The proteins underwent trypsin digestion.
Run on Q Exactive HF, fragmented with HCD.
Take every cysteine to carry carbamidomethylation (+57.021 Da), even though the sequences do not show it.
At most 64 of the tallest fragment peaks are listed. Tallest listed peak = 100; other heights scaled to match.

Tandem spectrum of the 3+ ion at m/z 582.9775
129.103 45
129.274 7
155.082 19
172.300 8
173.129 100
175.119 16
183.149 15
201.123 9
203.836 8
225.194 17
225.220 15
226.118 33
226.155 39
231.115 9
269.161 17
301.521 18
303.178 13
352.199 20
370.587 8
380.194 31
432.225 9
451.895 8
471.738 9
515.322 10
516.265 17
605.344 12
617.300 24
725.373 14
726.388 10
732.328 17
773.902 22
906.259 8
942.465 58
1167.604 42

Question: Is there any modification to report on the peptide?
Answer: None.

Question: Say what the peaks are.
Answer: 175.119 [y(1) +R] | 303.178 [y(3) +AG] | 432.225 [y(4) +E] | 617.300 [y(6) +AN] | 732.328 [y(7) +D] | 942.465 [y(9) +PL] | 471.738 [y(9)++] | 1167.604 [y(11) +PK] | 725.373 [y(14)++ +GPQ] | 773.902 [y(15)++ +P] | 201.123 [b(2) +SL] | 173.129 [a(2)] | 155.082 [internal PG] | 226.118 [internal PQ] | 226.155 [internal PK] | 380.194 [internal PGPQ] | 605.344 [internal PGPQPK]

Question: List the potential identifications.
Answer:
  SLPGPQPKPLDANEAGR [99%]

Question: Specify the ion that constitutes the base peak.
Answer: m/z 173.129 is a(2): the first 2 residues (SL), charge 1+, minus CO.

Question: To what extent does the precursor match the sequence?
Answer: Theoretical m/z 582.9760; mass error +2.6 ppm.